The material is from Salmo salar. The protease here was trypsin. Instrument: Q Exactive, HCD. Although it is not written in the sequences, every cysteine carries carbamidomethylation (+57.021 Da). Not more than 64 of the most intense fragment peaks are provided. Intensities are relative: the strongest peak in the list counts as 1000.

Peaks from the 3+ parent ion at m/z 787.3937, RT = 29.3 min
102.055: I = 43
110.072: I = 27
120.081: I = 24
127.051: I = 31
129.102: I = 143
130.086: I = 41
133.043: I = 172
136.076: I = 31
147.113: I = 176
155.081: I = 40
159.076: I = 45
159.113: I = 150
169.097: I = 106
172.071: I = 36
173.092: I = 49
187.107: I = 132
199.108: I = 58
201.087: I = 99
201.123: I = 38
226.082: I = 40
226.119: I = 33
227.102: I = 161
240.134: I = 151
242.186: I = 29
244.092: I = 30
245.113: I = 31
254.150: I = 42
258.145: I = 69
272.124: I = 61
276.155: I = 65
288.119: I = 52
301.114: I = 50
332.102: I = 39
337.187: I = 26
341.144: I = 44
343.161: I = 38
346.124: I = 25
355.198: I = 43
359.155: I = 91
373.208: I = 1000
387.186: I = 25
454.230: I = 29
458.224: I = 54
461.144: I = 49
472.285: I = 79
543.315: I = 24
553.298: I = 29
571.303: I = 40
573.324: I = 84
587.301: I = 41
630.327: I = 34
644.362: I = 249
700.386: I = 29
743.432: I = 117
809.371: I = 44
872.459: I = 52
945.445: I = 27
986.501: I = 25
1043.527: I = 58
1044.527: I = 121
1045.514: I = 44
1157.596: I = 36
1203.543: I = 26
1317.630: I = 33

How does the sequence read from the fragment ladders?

For precursor m/z 787.3937 and charge 3+: neutral mass 2359.159 Da.

y ions in order from the C-terminus, measured from water plus a proton (19.018):
y1 147.113: +128.095 = K
y2 276.155: +129.042 = E
y3 373.208: +97.053 = P
y4 472.285: +99.077 = V
y5 573.324: +101.039 = T
y6 644.362: +71.038 = A
y7 743.432: +99.070 = V
y8 872.459: +129.027 = E
y9 986.501: +114.042 = N
y10 1043.527: +57.026 = G
End of the y ladder to MH+: 1316.64 = residues left unassigned

b ions in order from the N-terminus, measured from a proton (1.007):
b2 187.107: +186.100 = a gap that fits S + V (order open)
b3 258.145: +71.038 = A
b4 387.186: +129.041 = E
b5 458.224: +71.038 = A
b6 571.303: +113.079 = L/I
b(n) 1044.527: +473.224 = residues left unassigned
b(n) 1157.596: +113.069 = L/I
b(n) 1317.630: +160.034 = C(+57.02)

Result: [186.100 Da]AEAL[473.224 Da]LCGNEVATVPEK, incomplete where a mass is shown. L = Leu or Ile.

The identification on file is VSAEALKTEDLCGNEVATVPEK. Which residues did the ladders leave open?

VS accounts for the 186.100 gap (calc. 186.100).
KTED accounts for the 473.224 gap (calc. 473.212).
The whole peptide comes to 2359.158 Da, against 2359.159 measured.

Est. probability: 99%
Identified fragments: y1 = 147.113, y2 = 276.155, y3 = 373.208, y4 = 472.285, y5 = 573.324, y6 = 644.362, y7 = 743.432, y8 = 872.459, y9 = 986.501, y10 = 1043.527, b2 = 187.107, b3 = 258.145, b4 = 387.186, b5 = 458.224, b6 = 571.303, b10 = 1044.527, b11 = 1157.596, b12 = 1317.630, b15^2+ = 809.371, y1-18 = 129.102, y1-17 = 130.086, y3-18 = 355.198, b2-18 = 169.097, b3-18 = 240.134, b6-18 = 553.298, a2 = 159.113, a6 = 543.315, AT-18 internal = 155.081, SA internal = 159.076, GN internal = 172.071, AT internal = 173.092, PE-28 internal = 199.108, AE internal = 201.087, TV internal = 201.123, NE-18 internal = 226.082, PE internal = 227.102, LK internal = 242.186, NE internal = 244.092, AEA internal = 272.124, SAE internal = 288.119, GNE internal = 301.114, CGN internal = 332.102, NEV internal = 343.161, TED internal = 346.124, SAEA internal = 359.155, CGNE internal = 461.144, imm. E = 102.055, imm. C(cam) = 133.043